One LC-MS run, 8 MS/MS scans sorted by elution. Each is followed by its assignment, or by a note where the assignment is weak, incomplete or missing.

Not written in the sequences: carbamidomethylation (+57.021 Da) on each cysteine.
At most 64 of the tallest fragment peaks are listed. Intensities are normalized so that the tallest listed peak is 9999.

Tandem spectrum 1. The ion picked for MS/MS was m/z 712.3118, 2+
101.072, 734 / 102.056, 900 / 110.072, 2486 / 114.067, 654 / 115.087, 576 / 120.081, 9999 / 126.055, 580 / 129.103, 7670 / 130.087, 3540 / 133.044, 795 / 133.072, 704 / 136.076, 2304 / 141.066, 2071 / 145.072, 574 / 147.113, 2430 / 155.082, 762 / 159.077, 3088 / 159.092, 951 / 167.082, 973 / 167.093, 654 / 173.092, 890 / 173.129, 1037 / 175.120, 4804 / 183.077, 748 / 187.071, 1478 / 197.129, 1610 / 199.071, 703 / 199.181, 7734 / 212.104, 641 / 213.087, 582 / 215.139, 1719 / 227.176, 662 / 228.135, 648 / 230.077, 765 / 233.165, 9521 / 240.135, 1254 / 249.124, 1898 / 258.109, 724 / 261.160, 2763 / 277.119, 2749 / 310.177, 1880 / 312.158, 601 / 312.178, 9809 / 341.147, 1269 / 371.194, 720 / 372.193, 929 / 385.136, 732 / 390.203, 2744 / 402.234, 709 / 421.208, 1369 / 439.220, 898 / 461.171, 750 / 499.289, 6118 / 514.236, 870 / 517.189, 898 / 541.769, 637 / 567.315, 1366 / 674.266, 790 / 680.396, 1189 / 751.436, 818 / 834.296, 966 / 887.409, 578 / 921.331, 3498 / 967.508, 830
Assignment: IFEISCCSDHR 0.99
Fragment annotation: 102.056 (imm E); 110.072 (imm H); 120.081 (imm F); 133.044 (imm C(cam)); 175.120 (y1+); 233.165 (a2+); 261.160 (b2+); 312.178 (y2+); 372.193 (b3-H2O+); 390.203 (b3+); 461.171 (y7++); 514.236 (y4+); 674.266 (y5+); 834.296 (y6+); 921.331 (y7+)

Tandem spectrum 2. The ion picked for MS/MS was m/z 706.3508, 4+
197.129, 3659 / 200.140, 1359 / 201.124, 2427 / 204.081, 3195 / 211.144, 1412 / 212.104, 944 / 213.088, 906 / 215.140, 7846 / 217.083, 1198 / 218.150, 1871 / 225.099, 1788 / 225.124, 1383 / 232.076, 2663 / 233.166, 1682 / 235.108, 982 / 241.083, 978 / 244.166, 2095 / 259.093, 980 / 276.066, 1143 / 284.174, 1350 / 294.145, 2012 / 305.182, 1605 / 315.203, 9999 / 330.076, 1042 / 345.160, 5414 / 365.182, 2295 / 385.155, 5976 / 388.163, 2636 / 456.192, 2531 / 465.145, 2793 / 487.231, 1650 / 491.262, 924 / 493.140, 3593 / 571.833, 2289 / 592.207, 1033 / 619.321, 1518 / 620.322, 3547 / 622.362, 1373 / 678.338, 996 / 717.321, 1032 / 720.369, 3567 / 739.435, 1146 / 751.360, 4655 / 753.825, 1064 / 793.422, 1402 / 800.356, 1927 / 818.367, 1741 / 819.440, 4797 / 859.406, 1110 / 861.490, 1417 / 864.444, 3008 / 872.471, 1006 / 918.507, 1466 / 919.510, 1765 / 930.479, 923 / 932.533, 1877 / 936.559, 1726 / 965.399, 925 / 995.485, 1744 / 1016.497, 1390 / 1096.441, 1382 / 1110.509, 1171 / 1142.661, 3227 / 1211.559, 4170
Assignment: SHYVTETLSEEEAGFPLAYTVTIHK 0.90
Fragment annotation: 225.099 (b2+); 284.174 (y2+); 388.163 (b3+); 487.231 (b4+); 571.833 (y10++); 717.321 (b6+); 800.356 (b7-H2O+); 818.367 (b7+); 861.490 (y7+); 932.533 (y8+); 1142.661 (y10+)

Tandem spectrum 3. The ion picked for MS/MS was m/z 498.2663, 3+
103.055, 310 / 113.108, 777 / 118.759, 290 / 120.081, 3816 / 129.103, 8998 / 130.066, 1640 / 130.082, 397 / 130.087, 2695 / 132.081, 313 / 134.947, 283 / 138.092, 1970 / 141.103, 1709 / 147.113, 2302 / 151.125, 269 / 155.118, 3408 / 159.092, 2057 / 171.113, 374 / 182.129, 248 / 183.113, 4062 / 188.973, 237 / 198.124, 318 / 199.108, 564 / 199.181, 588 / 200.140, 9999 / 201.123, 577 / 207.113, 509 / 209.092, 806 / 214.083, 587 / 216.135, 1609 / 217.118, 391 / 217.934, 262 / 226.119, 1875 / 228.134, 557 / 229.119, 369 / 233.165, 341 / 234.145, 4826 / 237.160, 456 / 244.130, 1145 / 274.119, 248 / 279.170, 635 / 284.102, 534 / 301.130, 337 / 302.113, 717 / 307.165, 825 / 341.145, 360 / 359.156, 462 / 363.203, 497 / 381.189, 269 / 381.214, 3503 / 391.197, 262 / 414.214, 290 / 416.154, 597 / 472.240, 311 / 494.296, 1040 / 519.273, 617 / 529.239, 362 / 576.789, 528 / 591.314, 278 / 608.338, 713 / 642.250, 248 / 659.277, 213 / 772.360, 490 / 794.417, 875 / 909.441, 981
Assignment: NLLDKDWNIFSK 0.99
Fragment annotation: 120.081 (imm F); 129.103 (y1-H2O+); 130.087 (y1-NH3+); 147.113 (y1+); 159.092 (imm W); 200.140 (a2+); 201.123 (internal-LD-CO); 216.135 (y2-H2O+); 217.118 (y2-NH3+); 228.134 (b2+); 229.119 (internal-LD); 234.145 (y2+); 244.130 (internal-DK); 274.119 (internal-DW-CO); 301.130 (internal-WN); 302.113 (internal-DW); 359.156 (internal-DKD); 363.203 (y3-H2O+); 381.214 (y3+); 414.214 (internal-WNI); 416.154 (internal-DWN); 472.240 (internal-LDKD); 494.296 (y4+); 519.273 (y8++); 529.239 (internal-DWNI); 576.789 (y9++); 591.314 (y5-NH3+); 608.338 (y5+); 794.417 (y6+); 909.441 (y7+)

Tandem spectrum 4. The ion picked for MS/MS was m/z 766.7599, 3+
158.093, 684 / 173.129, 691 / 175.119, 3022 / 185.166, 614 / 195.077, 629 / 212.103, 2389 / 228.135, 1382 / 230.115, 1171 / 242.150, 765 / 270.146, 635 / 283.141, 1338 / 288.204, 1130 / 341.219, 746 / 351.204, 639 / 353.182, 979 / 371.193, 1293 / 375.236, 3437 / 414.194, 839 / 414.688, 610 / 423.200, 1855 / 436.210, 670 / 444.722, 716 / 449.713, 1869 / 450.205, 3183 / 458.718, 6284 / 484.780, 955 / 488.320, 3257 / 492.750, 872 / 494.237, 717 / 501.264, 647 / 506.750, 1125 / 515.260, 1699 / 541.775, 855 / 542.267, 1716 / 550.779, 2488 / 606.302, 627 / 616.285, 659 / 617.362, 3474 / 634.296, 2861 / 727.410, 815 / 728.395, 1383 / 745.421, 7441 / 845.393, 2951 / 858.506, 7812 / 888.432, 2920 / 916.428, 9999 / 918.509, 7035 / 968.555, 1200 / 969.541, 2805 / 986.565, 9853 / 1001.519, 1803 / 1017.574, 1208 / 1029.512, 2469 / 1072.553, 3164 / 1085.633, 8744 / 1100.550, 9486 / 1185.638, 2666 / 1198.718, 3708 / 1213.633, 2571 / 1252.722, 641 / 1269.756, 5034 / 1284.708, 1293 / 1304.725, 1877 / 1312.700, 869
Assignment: FRDNTPNAIAIVQLQELSLR 0.99
Fragment annotation: 158.093 (y1-NH3+); 175.119 (y1+); 212.103 (internal-PN); 228.135 (internal-VQ); 242.150 (internal-QL); 283.141 (internal-PNA); 288.204 (y2+); 341.219 (internal-IVQ); 353.182 (internal-LQE-H2O); 371.193 (internal-LQE); 375.236 (y3+); 414.194 (b7-H2O++); 414.688 (b7-NH3++); 423.200 (b7++); 449.713 (b8-H2O++); 450.205 (b8-NH3++); 458.718 (b8++); 484.780 (y8-H2O++); 488.320 (y4+); 506.750 (b9-NH3++); 515.260 (b9++); 541.775 (b10-H2O++); 542.267 (b10-NH3++); 550.779 (b10++); 606.302 (a5+); 616.285 (b5-H2O+); 617.362 (y5+); 634.296 (b5+); 727.410 (y6-H2O+); 728.395 (y6-NH3+); 745.421 (y6+); 845.393 (b7+); 858.506 (y7+); 888.432 (a8+); 916.428 (b8+); 968.555 (y8-H2O+); 969.541 (y8-NH3+); 986.565 (y8+); 1001.519 (a9+); 1029.512 (b9+); 1072.553 (a10+); 1085.633 (y9+); 1100.550 (b10+); 1185.638 (a11+); 1198.718 (y10+); 1213.633 (b11+); 1252.722 (y11-NH3+); 1269.756 (y11+); 1284.708 (a12+); 1312.700 (b12+)

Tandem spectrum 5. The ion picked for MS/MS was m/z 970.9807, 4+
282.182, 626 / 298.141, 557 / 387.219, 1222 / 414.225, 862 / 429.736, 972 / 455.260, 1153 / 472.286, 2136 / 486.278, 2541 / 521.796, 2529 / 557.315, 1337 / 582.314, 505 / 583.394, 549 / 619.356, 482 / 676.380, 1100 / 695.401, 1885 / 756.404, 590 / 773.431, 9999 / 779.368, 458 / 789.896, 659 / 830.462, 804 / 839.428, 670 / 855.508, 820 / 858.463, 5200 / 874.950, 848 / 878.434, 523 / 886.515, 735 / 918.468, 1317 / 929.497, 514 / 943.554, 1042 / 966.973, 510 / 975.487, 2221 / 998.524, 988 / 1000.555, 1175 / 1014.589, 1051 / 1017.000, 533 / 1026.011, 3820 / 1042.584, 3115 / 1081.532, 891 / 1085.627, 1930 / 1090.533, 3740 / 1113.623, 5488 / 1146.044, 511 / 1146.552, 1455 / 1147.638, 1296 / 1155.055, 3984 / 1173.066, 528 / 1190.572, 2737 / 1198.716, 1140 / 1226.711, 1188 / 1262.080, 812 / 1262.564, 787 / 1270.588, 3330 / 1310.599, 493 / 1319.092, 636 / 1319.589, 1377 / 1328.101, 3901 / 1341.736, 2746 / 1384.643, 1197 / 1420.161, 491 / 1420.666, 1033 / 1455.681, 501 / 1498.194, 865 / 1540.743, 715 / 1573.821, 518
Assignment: AWRPALYLAALDCAEETNSAVCRDFNIPGFPTVR 0.99
Fragment annotation: 282.182 (internal-PAL); 387.219 (y7++); 414.225 (b3+); 429.736 (b7++); 455.260 (y4-NH3+); 472.286 (y4+); 486.278 (b8++); 521.796 (b9++); 557.315 (b10++); 582.314 (b5+); 619.356 (y5+); 676.380 (y6+); 695.401 (b6+); 756.404 (y7-NH3+); 773.431 (y7+); 789.896 (y13++); 839.428 (y14++); 858.463 (b7+); 874.950 (y15++); 886.515 (y8+); 918.468 (y16++); 966.973 (y17-NH3++); 975.487 (y17++); 1000.555 (y9+); 1014.589 (a9+); 1017.000 (y18-H2O++); 1026.011 (y18++); 1042.584 (b9+); 1081.532 (y19-H2O++); 1085.627 (a10+); 1090.533 (y19++); 1113.623 (b10+); 1146.044 (y20-H2O++); 1155.055 (y20++); 1190.572 (y21++); 1198.716 (a11+); 1226.711 (b11+); 1262.080 (y22-NH3++); 1270.588 (y22++); 1319.092 (y23-H2O++); 1319.589 (y23-NH3++); 1328.101 (y23++); 1341.736 (b12+); 1384.643 (y24++); 1420.161 (y25++); 1420.666 (y25++ isotope); 1455.681 (y26++); 1498.194 (b26++)

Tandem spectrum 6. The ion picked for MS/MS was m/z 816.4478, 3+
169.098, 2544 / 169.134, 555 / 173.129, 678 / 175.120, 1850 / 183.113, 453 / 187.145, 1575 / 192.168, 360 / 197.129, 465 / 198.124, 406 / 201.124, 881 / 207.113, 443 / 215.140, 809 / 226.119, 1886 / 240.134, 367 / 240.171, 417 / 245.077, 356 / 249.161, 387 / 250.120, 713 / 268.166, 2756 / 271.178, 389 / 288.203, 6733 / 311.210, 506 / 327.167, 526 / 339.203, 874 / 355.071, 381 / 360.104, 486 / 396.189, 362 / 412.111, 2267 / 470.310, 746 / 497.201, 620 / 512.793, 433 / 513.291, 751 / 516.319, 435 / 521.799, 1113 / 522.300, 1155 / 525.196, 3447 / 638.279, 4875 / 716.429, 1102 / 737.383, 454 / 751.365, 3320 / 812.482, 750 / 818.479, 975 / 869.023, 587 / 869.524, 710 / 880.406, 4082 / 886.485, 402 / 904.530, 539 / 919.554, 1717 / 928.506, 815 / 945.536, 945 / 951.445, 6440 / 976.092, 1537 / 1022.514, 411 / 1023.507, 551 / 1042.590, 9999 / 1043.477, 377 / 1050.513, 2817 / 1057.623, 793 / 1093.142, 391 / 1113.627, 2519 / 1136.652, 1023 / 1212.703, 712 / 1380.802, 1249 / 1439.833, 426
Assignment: CMHLLLEAVPAVAPQTSILDLR 0.90
Fragment annotation: 175.120 (y1+); 268.166 (internal-AVP); 271.178 (y2-NH3+); 288.203 (y2+); 327.167 (internal-PQT); 339.203 (internal-AVPA); 512.793 (y9-H2O++); 513.291 (y9-NH3++); 516.319 (y4+); 521.799 (y9++); 522.300 (y9++ isotope); 716.429 (y6+); 928.506 (y8-NH3+); 945.536 (y8+); 1042.590 (y9+); 1113.627 (y10+); 1212.703 (y11+); 1380.802 (y13+)

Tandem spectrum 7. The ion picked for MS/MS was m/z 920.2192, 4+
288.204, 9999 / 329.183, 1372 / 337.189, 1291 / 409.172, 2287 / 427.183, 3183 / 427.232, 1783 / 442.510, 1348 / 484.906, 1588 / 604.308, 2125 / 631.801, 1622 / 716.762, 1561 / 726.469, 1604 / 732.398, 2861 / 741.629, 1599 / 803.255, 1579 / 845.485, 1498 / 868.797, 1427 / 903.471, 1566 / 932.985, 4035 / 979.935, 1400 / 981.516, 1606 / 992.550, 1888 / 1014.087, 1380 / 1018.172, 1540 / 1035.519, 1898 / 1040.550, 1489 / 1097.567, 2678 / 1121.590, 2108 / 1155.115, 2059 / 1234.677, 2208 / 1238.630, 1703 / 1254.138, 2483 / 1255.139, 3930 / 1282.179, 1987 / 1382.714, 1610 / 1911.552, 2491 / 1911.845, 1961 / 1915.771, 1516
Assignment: ELDSLQTEAESLDNTVKELAEQLEFIKNSDIR 0.60
Fragment annotation: 288.204 (y2+); 329.183 (internal-SLQ); 427.183 (b4-H2O+); 604.308 (y5+); 732.398 (y6+); 845.485 (y7+); 992.550 (y8+); 1121.590 (y9+); 1234.677 (y10+)

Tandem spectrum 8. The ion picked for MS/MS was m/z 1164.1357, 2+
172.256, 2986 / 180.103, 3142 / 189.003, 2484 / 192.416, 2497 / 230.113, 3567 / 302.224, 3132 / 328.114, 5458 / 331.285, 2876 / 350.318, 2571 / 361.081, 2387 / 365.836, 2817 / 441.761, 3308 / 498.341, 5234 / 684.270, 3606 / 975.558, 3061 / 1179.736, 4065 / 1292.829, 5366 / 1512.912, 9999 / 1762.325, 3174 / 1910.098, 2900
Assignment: LPDDCTIGYIVEALLGVPLIR 0.60
Fragment annotation: 328.114 (internal-PDD); 498.341 (y4+); 684.270 (b6-H2O+); 1179.736 (y11+); 1292.829 (y12+); 1512.912 (y14+)

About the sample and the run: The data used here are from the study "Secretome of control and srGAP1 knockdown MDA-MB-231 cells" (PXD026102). The sample was taken from Homo sapiens. Recorded for this sample: strain: MDA-MB-231; material: conditioned medium (secretome); health: breast cancer; time: 48 h conditioning. The digestion used trypsin. MS/MS acquired on Q Exactive HF.